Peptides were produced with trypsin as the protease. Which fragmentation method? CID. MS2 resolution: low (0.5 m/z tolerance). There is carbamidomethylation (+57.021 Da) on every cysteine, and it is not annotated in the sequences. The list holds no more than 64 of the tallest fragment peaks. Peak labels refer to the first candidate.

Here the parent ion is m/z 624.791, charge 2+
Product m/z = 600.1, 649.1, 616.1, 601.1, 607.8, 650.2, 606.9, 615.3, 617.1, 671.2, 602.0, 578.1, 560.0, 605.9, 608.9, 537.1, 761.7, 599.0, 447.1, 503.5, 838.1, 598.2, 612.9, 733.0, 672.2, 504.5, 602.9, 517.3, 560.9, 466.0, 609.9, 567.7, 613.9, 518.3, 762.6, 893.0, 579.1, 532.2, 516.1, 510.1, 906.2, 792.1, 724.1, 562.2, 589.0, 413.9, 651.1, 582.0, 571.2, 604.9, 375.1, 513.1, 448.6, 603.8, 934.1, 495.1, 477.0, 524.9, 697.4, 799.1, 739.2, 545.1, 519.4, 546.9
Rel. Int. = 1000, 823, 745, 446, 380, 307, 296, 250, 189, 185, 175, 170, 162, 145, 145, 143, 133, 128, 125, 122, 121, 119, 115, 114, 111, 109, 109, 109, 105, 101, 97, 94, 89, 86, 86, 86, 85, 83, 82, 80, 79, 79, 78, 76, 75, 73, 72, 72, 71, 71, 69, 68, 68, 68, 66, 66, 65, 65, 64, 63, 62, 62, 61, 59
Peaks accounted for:
- y6+, 600.1
- y7+, 671.2
- b5+, 578.1
- b6+, 649.1
- b5-H2O+, 560.0
- p-H2O++, 616.1
- b5+ M+1, 579.1
- y6+ M+1, 601.1
- b6+ M+1, 650.2
Leading candidate: [+42.0106]-ATFSEAPPGDSK
Match confidence: 90%
Also possible: -
PTMs: acetylation on the N-terminus
Chemical formula: C54H81N13O21
Calculated monoisotopic mass: 1247.5670 Da
Explained intensity: 40%